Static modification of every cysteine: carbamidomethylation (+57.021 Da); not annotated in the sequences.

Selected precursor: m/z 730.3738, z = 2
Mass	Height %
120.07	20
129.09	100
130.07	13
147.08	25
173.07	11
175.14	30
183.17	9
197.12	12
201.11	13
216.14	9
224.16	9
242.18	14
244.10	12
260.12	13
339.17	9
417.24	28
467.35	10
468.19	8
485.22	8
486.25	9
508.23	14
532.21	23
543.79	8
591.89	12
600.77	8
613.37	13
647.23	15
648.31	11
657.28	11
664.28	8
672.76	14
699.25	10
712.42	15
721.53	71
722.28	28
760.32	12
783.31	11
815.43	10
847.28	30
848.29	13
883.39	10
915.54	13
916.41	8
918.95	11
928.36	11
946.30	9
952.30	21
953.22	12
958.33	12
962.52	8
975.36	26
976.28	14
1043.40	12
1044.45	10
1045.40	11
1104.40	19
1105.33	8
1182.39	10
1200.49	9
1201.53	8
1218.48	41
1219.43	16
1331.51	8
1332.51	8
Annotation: 175.14 (y1), 224.16 (b2-H2O), 242.18 (b2), 339.17 (b3-NH3), 417.24 (y3), 485.22 (b4), 532.21 (y4), 543.79 (y9-H2O++), 600.77 (y10-H2O++), 613.37 (b5), 647.23 (y5), 721.53 (parent-H2O++), 760.32 (y6), 847.28 (y7), 848.29 (y7 13C), 928.36 (b8), 958.33 (y8-NH3), 975.36 (y8), 976.28 (y8 13C), 1043.40 (b9), 1044.45 (b9 13C), 1104.40 (y9), 1105.33 (y9 13C), 1200.49 (y10-H2O), 1218.48 (y10), 1219.43 (y10 13C), 1331.51 (y11), 1332.51 (y11 13C)
Proposed peptide: KINEQSLDDLER (prob. 99%)
Modifications: none | Formula: C60H102N18O24 | Matched intensity: 48% | From protein: RE23139p1 (CG32920, Q9VEC8) | Taxon: Drosophila melanogaster | Order not shown by the fragments: L10-E11

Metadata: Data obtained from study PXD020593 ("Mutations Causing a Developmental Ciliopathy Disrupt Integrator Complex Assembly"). Species in the dataset: Drosophila melanogaster and Homo sapiens. Experimental condition: strain: S2. Proteolysis was carried out with trypsin. Source instrument: Orbitrap Fusion. Fragment tolerance: 0.5 m/z.